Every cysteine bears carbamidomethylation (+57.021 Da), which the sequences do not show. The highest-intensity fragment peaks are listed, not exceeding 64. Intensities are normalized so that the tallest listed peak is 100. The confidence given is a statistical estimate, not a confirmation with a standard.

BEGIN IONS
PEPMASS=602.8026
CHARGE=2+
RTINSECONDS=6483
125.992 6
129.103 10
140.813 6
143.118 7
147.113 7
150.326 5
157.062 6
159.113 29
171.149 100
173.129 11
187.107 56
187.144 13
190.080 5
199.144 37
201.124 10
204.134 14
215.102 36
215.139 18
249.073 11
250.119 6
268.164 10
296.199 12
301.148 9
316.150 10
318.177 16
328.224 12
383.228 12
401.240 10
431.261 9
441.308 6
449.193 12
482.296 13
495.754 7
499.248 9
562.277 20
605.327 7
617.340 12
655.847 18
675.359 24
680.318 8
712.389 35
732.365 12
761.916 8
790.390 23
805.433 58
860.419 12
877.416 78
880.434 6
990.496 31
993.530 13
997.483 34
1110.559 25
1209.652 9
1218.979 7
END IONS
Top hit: DVISDLLCNR
Confidence: very high
Lower-ranked matches: none found
Elemental formula: C49H85N15O18S; Calculated mass: 1203.5918 Da; Error: -0.9 ppm; Matched intensity: 30%; Bonds covered: 6 of 9; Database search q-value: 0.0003; Order not shown by the fragments: D1-V2, C8-R10
Ion assignments: 877.416 = y7; 187.107 = a2; 215.102 = b2; 990.496 = y8; 675.359 = y5; 790.390 = y6; 562.277 = y4; 449.193 = y3; 316.150 = int. ISD; 495.754 = y8^2

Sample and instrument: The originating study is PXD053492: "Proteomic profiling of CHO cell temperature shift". Source species: Cricetulus griseus. Proteins were subjected to digestion with trypsin. The peptide ions were fragmented by HCD; the mass spectrometer was Orbitrap Eclipse.